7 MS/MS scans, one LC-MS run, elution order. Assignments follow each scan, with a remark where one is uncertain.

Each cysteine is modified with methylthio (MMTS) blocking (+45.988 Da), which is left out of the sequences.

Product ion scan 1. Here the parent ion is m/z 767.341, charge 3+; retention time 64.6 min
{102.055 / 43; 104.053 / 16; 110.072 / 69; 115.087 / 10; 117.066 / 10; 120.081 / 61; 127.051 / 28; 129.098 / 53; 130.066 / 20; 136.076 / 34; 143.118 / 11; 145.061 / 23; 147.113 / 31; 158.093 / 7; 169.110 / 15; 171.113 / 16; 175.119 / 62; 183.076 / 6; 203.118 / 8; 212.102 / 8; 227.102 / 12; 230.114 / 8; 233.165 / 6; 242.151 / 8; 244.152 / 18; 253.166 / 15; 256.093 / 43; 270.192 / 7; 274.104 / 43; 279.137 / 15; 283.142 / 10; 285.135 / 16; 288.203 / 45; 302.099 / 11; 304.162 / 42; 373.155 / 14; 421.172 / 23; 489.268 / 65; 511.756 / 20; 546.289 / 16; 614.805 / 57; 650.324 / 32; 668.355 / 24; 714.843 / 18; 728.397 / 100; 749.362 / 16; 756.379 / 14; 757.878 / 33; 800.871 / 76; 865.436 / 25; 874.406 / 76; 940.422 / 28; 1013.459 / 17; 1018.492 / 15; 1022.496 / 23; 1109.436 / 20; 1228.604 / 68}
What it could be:
1) GSEFMFGDEAPEHHPAAPSSAK at M+1 - 99%
Chemical formula: C100H143N27O34S | Intensity explained: 57% | Bonds covered: 11 of 21 | Protein's organism: Gallus gallus
Interpreted peaks:
102.055 → immonium E
104.053 → immonium M
110.072 → immonium H
117.066 → a_2
120.081 → immonium F
127.051 → b_2-H2O
145.061 → b_2
147.113 → y_1
227.102 → internal PE
256.093 → b_3-H2O
274.104 → b_3
302.099 → internal GDE
421.172 → b_4
489.268 → y_5
614.805 → y_12++
650.324 → y_13++
714.843 → y_14++
728.397 → y_8
800.871 → y_16++
874.406 → y_17++
1013.459 → y_19++
1228.604 → y_12

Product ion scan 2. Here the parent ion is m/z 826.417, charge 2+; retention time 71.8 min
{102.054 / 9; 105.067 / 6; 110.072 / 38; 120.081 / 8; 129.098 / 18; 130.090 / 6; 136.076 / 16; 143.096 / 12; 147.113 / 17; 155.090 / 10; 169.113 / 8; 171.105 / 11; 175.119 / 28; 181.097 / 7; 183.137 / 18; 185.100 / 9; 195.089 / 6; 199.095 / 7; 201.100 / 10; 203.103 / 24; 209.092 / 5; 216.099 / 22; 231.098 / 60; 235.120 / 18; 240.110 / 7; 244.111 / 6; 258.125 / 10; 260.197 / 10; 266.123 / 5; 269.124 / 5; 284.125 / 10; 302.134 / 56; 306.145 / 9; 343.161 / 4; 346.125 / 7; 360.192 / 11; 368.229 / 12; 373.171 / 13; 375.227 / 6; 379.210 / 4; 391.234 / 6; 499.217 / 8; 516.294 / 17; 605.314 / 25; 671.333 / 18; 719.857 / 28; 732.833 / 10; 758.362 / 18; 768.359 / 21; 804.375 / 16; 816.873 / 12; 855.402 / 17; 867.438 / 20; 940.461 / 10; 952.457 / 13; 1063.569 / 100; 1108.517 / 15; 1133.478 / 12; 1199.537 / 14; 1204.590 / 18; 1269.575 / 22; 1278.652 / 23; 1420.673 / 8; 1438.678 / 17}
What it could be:
1) TEAASQPVYVTEDLK at M+1 - 99%
Chemical formula: C72H115N17O27 | Intensity explained: 40% | Bonds covered: 9 of 14
Interpreted peaks:
102.054 → immonium E
136.076 → immonium Y
147.113 → y_1
203.103 → a_2
231.098 → b_2
260.197 → y_2
284.125 → b_3-H2O
302.134 → b_3
346.125 → internal TED
360.192 → internal PVY
373.171 → b_4
375.227 → y_3
605.314 → y_5
867.438 → y_7
1063.569 → y_9
1278.652 → y_11

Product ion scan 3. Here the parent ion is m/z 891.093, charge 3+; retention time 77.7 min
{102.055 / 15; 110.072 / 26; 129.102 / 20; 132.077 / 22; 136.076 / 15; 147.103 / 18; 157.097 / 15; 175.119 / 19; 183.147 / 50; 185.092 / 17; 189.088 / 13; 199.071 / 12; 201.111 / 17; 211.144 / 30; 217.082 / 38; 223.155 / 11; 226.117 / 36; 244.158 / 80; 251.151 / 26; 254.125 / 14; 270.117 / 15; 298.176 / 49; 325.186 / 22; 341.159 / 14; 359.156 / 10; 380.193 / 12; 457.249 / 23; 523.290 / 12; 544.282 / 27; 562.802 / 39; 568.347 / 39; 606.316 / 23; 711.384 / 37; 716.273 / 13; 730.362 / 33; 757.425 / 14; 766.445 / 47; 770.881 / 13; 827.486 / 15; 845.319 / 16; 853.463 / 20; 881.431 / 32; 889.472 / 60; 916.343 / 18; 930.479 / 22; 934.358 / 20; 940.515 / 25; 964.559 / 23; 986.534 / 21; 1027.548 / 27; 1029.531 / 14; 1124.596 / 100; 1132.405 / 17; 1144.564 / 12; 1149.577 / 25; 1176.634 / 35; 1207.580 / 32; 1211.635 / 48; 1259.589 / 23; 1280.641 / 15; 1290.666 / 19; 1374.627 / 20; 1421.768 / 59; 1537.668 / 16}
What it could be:
1) SESETEAEASEVPISPSSSPTPQVPK at M+1 - 90%
Chemical formula: C112H180N28O47 | Intensity explained: 42% | Bonds covered: 9 of 25
Interpreted peaks:
102.055 → immonium E
129.102 → y_1-H2O
189.088 → a_2
199.071 → b_2-H2O
217.082 → b_2
298.176 → internal PIS
325.186 → internal PQV
359.156 → internal AEAS
523.290 → internal PTPQV
562.802 → y_11++
568.347 → y_5
606.316 → y_12++
711.384 → y_14++
716.273 → b_7-H2O
766.445 → y_7
845.319 → b_8-H2O
916.343 → b_9-H2O
934.358 → b_9
940.515 → y_9
1027.548 → y_10
1124.596 → y_11
1211.635 → y_12
1421.768 → y_14

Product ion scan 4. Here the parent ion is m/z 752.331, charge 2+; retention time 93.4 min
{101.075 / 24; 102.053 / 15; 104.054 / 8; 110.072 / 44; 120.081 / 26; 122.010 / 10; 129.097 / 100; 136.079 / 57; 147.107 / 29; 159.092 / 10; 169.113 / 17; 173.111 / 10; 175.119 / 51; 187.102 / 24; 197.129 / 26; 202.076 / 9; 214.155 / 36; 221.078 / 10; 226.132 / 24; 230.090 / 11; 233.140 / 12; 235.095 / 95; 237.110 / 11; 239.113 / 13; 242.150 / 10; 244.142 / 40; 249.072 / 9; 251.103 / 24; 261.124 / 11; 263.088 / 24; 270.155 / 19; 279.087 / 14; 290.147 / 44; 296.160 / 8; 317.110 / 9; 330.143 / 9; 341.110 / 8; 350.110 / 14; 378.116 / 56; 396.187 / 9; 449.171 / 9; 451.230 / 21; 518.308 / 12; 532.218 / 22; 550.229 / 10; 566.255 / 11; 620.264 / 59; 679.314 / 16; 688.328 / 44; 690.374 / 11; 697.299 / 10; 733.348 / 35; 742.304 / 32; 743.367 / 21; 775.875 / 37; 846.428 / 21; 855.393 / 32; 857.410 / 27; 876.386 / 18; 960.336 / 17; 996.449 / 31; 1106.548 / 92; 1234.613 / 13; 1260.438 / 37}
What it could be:
1) LCPTDKTMEFDR at M+2 - 60%
Interpreted peaks:
104.054 → immonium M
120.081 → immonium F
175.119 → y_1
235.095 → a_2
263.088 → b_2
290.147 → y_2
566.255 → y_4
697.299 → y_5

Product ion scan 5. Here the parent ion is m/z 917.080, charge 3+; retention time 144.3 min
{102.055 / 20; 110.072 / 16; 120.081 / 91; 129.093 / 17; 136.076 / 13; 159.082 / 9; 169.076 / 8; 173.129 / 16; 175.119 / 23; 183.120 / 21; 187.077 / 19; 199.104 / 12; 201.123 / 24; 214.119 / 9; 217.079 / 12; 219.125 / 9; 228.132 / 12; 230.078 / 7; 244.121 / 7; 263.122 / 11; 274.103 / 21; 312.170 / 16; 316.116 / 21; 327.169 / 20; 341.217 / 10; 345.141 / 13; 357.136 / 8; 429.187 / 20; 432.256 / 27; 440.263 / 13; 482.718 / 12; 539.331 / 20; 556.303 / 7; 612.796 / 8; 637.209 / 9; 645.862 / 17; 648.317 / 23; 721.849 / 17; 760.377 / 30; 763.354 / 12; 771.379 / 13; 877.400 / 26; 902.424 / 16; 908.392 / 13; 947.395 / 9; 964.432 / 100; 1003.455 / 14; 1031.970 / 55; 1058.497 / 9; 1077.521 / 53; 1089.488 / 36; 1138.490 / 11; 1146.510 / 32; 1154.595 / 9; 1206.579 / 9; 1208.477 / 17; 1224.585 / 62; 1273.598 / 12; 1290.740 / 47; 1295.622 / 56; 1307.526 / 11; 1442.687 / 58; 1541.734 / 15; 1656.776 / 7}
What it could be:
1) LSEGANN[Deamidated]GSDFDVFAFISNDTDKER - 98%
Chemical formula: C117H173N31O46 | Intensity explained: 66% | Bonds covered: 17 of 24
Interpreted peaks:
102.055 → immonium E
120.081 → immonium F
173.129 → a_2
175.119 → y_1
201.123 → b_2
230.078 → internal NN[Deamidated]
274.103 → internal SEG
345.141 → internal SEGA
432.256 → y_3
482.718 → y_8++
612.796 → y_10++
648.317 → y_11++
721.849 → y_12++
763.354 → y_6
771.379 → y_13++
877.400 → y_7
902.424 → y_15++
947.395 → y_8-NH3
964.432 → y_8
1003.455 → y_17++
1031.970 → y_18++
1077.521 → y_9
1089.488 → y_19++
1146.510 → y_20++
1206.579 → y_10-H2O
1208.477 → b_12
1224.585 → y_10
1295.622 → y_11
1307.526 → b_13
1442.687 → y_12
1541.734 → y_13
1656.776 → y_14

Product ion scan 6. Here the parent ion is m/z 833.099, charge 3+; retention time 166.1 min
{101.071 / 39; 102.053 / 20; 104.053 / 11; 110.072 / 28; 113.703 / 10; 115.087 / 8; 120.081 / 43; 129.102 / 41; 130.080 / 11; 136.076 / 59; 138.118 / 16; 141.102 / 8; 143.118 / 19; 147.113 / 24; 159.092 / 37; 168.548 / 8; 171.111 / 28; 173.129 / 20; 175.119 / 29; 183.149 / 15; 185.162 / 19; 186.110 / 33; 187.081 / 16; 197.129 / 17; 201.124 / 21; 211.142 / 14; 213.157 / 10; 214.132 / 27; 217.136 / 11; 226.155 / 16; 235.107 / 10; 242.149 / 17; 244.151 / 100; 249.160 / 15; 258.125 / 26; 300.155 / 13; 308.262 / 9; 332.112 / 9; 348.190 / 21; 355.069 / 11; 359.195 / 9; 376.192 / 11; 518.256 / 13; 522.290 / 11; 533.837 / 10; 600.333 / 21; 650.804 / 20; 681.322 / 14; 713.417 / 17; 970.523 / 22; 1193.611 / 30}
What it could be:
1) IGEYVQLHGGMDLIEQLLQDPK at M+1 - 90%
Chemical formula: C111H178N28O35S | Intensity explained: 35% | Bonds covered: 8 of 21
Interpreted peaks:
101.071 → immonium Q
104.053 → immonium M
110.072 → immonium H
129.102 → y_1-H2O
136.076 → immonium Y
143.118 → a_2
147.113 → y_1
171.111 → b_2
226.155 → y_2-H2O
300.155 → b_3
359.195 → y_3
600.333 → y_5
650.804 → b_12++
713.417 → y_6
970.523 → y_8

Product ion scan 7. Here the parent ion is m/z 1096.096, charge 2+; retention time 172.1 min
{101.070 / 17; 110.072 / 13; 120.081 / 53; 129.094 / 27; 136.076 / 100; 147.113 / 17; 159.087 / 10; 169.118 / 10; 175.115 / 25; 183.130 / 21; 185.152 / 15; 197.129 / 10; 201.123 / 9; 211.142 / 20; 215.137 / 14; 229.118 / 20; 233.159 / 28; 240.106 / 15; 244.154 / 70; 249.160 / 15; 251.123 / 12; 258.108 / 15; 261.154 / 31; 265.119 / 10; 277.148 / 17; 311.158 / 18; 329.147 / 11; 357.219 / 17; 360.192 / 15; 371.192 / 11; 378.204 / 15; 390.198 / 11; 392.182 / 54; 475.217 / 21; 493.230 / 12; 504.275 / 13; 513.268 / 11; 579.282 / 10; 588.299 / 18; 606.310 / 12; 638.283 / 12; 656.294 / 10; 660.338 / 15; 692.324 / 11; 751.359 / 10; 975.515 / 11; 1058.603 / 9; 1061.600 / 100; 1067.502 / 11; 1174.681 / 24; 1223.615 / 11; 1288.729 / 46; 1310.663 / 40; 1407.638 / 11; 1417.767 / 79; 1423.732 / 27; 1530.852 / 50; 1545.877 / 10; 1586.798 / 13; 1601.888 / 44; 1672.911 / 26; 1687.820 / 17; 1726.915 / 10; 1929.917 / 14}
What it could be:
1) FLEQAAIENLPTFLVELSR at M+1 - 99%
Chemical formula: C101H160N24O30 | Intensity explained: 38% | Bonds covered: 9 of 18 | Protein's organism: Gallus gallus
Interpreted peaks:
101.070 → immonium Q
120.081 → immonium F
329.147 → internal EQA
357.219 → y_3-H2O
371.192 → internal LEQ
390.198 → b_3
504.275 → y_4
660.338 → b_6
1061.600 → y_9
1174.681 → y_10
1288.729 → y_11
1310.663 → b_12-NH3
1417.767 → y_12
1530.852 → y_13
1601.888 → y_14
1672.911 → y_15

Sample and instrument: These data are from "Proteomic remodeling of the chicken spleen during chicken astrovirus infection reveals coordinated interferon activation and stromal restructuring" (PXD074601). Material from Gallus gallus was analysed. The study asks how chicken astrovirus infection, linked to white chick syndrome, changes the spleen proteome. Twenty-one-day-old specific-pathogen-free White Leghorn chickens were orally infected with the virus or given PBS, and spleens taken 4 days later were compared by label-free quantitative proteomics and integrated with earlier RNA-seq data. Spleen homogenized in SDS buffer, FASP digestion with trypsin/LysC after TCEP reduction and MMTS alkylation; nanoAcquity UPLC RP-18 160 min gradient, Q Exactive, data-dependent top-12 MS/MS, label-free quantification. Sample conditions: strain: specific-pathogen-free White Leghorn; material: spleen; time: 4 days post-infection. Protein digestion was performed with trypsin. The peptides were measured on Q Exactive.